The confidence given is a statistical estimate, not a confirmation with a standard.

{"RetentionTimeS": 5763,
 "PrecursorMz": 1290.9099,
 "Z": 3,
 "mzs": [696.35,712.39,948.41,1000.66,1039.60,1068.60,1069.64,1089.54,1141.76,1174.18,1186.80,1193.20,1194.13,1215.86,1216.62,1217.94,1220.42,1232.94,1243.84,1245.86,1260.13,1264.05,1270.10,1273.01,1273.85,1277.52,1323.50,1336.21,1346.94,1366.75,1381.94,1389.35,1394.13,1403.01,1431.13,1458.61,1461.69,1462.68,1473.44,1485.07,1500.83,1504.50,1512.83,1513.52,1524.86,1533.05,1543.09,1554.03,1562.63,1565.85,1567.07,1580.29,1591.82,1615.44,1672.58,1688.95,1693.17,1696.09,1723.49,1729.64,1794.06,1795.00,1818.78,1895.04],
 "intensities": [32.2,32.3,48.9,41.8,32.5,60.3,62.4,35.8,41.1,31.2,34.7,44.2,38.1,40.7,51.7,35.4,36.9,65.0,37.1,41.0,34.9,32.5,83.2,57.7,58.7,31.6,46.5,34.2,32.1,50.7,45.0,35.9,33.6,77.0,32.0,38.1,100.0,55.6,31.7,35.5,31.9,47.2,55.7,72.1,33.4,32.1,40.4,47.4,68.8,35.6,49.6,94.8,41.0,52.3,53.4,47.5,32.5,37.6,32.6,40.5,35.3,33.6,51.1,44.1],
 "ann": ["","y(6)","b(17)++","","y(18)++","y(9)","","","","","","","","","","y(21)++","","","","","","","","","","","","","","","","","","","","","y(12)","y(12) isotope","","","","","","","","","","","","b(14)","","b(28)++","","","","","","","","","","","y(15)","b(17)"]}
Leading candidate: TALESHEDLVDLLEEVTGTDLEDMFDQITDSM[+15.9949]DK
Confidence: good, 85%
Other possibilities: TALESHEDLVDLLEEVTGTDLEDM[+15.9949]FDQITDSMDK - speculative, 5%
The doubt is over which residue is modified.
PTMs: oxidation on M32 | Molecular formula: C162H256N38O67S2 | Calculated monoisotopic mass: 3869.7234 Da | Share of listed intensity explained: 20%

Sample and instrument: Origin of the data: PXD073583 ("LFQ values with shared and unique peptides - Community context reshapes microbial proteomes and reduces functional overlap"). Cell pellets sonicated, proteins separated by SDS-PAGE with in-gel digestion, or S-Trap plus basic pH reversed-phase fractionation for pairwise pellets; supernatants enriched with StrataClean beads then gel. C18 nanoLC, CID data-dependent MS/MS on LTQ Orbitrap, Velos Pro or Elite. Sample conditions: medium: YCFA medium. Digestion of the proteins employed trypsin. Fragmentation by CID. Fragments were measured at unit resolution, so match them within 0.5 m/z.